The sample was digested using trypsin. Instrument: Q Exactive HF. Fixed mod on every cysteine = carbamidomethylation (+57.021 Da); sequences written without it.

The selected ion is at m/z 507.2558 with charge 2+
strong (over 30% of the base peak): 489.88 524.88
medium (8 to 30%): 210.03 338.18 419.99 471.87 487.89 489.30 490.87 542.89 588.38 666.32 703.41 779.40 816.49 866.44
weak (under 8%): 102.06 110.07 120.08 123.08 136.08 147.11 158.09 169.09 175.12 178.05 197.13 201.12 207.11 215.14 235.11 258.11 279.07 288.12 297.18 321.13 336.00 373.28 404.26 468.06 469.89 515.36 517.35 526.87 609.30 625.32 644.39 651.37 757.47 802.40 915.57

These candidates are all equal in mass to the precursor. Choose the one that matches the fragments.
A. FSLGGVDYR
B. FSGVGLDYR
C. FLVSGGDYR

Answer: A (FSLGGVDYR). Matches among the b and y ions: 7 for A, 5 for B and 3 for C.

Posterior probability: 99%
Peak labels:
m/z 120.08: F immonium
m/z 136.08: Y immonium
m/z 158.09: y(1)-NH3
m/z 175.12: y(1)
m/z 207.11: a(2)
m/z 235.11: b(2)
m/z 338.18: y(2)
m/z 609.30: y(5)
m/z 666.32: y(6)
m/z 779.40: y(7)
m/z 866.44: y(8)
Probable co-eluting peptide: GAELEAALLK [z=2] - y(1) 147.11, b(3) 258.11, y(3) 373.28, y(5) 515.36, y(6) 644.39